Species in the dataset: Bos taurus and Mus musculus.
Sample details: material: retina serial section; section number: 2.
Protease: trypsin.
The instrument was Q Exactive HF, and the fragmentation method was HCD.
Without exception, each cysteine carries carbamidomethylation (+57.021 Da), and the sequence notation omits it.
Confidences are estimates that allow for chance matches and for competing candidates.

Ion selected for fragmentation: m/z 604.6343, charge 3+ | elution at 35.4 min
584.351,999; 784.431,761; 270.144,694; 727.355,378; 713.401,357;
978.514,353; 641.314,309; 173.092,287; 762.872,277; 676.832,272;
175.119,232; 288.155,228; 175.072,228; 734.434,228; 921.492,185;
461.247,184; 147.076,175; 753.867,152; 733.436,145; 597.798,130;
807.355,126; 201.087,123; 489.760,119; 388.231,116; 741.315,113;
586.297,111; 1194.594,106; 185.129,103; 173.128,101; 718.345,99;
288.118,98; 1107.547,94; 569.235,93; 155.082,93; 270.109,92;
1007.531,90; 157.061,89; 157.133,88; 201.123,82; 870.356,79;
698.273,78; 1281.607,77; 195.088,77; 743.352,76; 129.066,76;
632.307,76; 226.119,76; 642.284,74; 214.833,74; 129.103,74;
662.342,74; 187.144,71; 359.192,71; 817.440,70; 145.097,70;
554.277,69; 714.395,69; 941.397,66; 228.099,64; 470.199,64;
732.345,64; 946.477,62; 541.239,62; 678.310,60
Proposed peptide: SSLATASSEGHAEPVVNR
Confidence in the match: 99%
Mods: none | Theoretical neutral mass: 1810.8810 Da | Precursor error: +0.1 ppm | Share of listed intensity explained: 76% | Backbone bonds with an ion: 14 of 17 | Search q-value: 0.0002 | Protein match: Transmembrane protein 237 (Tmem237, Q3V0J1) | Protein positions: 66-83 | Protein's organism: Mus musculus
Explained peaks: y1 (175.119); y3 (388.231); y5 (584.351); y6 (713.401); y7 (784.431); y8 (921.492); y8++ (461.247); y9 (978.514); y9++ (489.760); y10 (1107.547); y10++ (554.277); y11 (1194.594); y11++ (597.798); y12 (1281.607); y12++ (641.314); y13++ (676.832); y14++ (727.355); y15++ (762.872); b2 (175.072); b3 (288.155); b4 (359.192); y12-H2O++ (632.307); y14-H2O++ (718.345); y15-H2O++ (753.867); b2-H2O (157.061); b3-H2O (270.144); a2 (147.076); internal-AT-CO (145.097); internal-AT-H2O (155.082); internal-LA-CO (157.133); internal-AT (173.092); internal-SL-CO (173.128); internal-LA (185.129); internal-GH (195.088); internal-AE (201.087); internal-SL (201.123)